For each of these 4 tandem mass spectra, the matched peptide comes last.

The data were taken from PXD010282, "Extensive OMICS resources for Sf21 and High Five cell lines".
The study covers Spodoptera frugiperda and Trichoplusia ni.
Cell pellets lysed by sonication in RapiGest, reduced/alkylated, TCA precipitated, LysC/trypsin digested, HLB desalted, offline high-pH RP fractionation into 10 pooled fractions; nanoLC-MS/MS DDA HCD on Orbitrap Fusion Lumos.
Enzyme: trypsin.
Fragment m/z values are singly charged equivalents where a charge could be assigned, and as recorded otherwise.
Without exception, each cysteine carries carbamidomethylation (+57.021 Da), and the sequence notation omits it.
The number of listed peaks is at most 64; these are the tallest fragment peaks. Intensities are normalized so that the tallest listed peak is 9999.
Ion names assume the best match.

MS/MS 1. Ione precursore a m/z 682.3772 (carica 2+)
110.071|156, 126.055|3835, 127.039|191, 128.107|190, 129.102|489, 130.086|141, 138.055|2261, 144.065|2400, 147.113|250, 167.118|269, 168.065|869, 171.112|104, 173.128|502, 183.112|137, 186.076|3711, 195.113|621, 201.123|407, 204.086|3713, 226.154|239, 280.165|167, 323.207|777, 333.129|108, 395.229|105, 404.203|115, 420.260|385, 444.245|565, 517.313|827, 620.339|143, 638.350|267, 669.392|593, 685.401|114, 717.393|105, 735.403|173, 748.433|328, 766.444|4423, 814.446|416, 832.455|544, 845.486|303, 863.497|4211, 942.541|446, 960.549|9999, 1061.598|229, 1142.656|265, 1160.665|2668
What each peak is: y1 = 147.113; y4 = 444.245; y6 = 669.392; y7 = 766.444; y8 = 863.497; y9 = 960.549; y10 = 1061.598; b2 = 201.123; b4 = 395.229; y1-H2O = 129.102; y1-NH3 = 130.086; y7-H2O = 748.433; y8-H2O = 845.486; y9-H2O = 942.541; b2-H2O = 183.112; b3-H2O = 280.165; a2 = 173.128; HexNAc fragment = 138.055; HexNAc fragment = 144.065; HexNAc-2H2O = 168.065; HexNAc-H2O = 186.076; HexNAc = 204.086; Y0 = 1160.665; internal PP-CO = 167.118; internal PP = 195.113; internal PK = 226.154; internal PPK = 323.207; internal PPPK = 420.260; internal PPPPK = 517.313; internal PPKPAE = 620.339
Possible peptides:
- VT(+203.08)PPPPKPAEK, fairly high, 90%
Formula: C62H102N14O20
Calculated monoisotopic mass: 1362.7395 Da
Precursor mass error: +0.3 ppm

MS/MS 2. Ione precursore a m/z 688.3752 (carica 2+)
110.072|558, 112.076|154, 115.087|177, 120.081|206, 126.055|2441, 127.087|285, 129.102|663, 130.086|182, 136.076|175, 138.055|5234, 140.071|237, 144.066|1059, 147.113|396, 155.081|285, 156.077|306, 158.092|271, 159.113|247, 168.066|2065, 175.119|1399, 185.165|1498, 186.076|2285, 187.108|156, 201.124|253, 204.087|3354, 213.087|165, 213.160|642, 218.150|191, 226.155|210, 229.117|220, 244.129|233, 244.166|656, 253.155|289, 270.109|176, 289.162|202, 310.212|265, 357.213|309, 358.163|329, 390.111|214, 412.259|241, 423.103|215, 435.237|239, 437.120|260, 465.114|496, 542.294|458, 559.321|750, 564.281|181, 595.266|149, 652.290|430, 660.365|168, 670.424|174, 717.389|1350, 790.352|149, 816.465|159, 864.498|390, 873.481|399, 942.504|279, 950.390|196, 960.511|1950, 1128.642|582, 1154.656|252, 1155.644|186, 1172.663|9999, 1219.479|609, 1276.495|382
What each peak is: y1 = 175.119; y5 = 559.321; y6 = 660.365; y7 = 717.389; y8 = 816.465; y9 = 873.481; y10 = 960.511; b2 = 213.160; b4 = 357.213; y1-NH3 = 158.092; y5-NH3 = 542.294; y10-H2O = 942.504; a2 = 185.165; HexNAc fragment = 138.055; HexNAc fragment = 144.066; HexNAc-2H2O = 168.066; HexNAc-H2O = 186.076; HexNAc = 204.087; Y0 = 1172.663; internal VS-CO = 159.113; internal VS = 187.108; internal TV = 201.124; internal VSG = 244.129
Possible peptides:
- IVSGVGTPSTVR plus O-linked sugar of composition HexNAc1 (+203.079 Da), site not determined, fairly high, 90%

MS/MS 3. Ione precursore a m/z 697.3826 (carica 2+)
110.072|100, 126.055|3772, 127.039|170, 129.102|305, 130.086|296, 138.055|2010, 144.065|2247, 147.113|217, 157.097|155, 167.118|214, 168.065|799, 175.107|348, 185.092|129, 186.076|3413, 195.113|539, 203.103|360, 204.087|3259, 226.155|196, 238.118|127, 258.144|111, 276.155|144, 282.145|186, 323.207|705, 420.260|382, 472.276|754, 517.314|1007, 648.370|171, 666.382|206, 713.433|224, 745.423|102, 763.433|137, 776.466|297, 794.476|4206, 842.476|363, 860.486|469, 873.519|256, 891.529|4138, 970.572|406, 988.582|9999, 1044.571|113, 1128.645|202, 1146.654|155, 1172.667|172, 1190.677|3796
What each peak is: y1 = 147.113; y2 = 276.155; y4 = 472.276; y7 = 794.476; y8 = 891.529; y9 = 988.582; b2 = 203.103; b10 = 1044.571; y1-H2O = 129.102; y1-NH3 = 130.086; y2-H2O = 258.144; y7-H2O = 776.466; y8-H2O = 873.519; y9-H2O = 970.572; b2-H2O = 185.092; b3-H2O = 282.145; a2 = 175.107; HexNAc fragment = 138.055; HexNAc fragment = 144.065; HexNAc-2H2O = 168.065; HexNAc-H2O = 186.076; HexNAc = 204.087; Y0 = 1190.677; internal PP-CO = 167.118; internal PP = 195.113; internal PK = 226.155; internal PPK = 323.207; internal PPPK = 420.260; internal PPPPK = 517.314; internal PPKPVE = 648.370
Possible peptides:
- TTPPPPKPVEK plus O-linked sugar of composition HexNAc1 (+203.079 Da), site not determined, fairly high, 90%

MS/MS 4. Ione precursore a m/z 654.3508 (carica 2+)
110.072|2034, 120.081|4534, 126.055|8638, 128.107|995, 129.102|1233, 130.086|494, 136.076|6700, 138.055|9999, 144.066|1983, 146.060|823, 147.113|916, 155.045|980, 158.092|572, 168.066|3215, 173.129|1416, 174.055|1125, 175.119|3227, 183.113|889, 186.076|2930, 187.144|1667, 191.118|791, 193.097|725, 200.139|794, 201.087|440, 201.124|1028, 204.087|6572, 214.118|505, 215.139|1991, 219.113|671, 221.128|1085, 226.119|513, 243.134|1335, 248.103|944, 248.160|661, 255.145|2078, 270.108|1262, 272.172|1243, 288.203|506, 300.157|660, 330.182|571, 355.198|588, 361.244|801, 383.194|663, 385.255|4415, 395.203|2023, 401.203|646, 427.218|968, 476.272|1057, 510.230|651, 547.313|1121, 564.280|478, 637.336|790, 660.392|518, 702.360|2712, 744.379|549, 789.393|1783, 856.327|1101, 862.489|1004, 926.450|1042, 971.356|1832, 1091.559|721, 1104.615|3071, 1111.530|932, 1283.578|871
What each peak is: y1 = 147.113; y2 = 248.160; y3 = 361.244; y4 = 476.272; y5 = 547.313; y6 = 660.392; y8 = 862.489; b2 = 243.134; b7 = 744.379; y1-H2O = 129.102; y1-NH3 = 130.086; b4-H2O = 427.218; a2 = 215.139; HexNAc fragment = 138.055; HexNAc fragment = 144.066; HexNAc-2H2O = 168.066; HexNAc-H2O = 186.076; HexNAc = 204.087; Y0 = 1104.615; internal LAD = 300.157; internal TLAD = 401.203
Possible peptides:
- LETTLADLTK and O-linked sugar of composition HexNAc1 (+203.079 Da), position not fixed by the fragments, fairly high, 90%